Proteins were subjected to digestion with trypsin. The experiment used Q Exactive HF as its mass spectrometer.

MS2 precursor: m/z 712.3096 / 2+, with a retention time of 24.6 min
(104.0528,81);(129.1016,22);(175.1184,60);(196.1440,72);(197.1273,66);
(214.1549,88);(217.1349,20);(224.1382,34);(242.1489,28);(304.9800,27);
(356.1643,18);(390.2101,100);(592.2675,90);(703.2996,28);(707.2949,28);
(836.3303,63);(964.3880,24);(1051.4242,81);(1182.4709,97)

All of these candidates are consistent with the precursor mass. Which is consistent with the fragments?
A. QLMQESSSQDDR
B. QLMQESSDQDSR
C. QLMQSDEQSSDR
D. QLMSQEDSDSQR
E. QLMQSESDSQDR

Best fit: D
Matched fragment ions of the b and y series: 5 for A, 5 for B, 7 for C, 9 for D and 6 for E.

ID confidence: 99%
Peak labels: 104.0528 (immonium M); 175.1184 (y1); 214.1549 (a2); 224.1382 (b2-H2O); 242.1489 (b2); 356.1643 (b3-NH3); 390.2101 (y3); 592.2675 (y5); 703.2996 (prec-H2O++); 707.2949 (y6); 836.3303 (y7); 964.3880 (y8); 1051.4242 (y9); 1182.4709 (y10)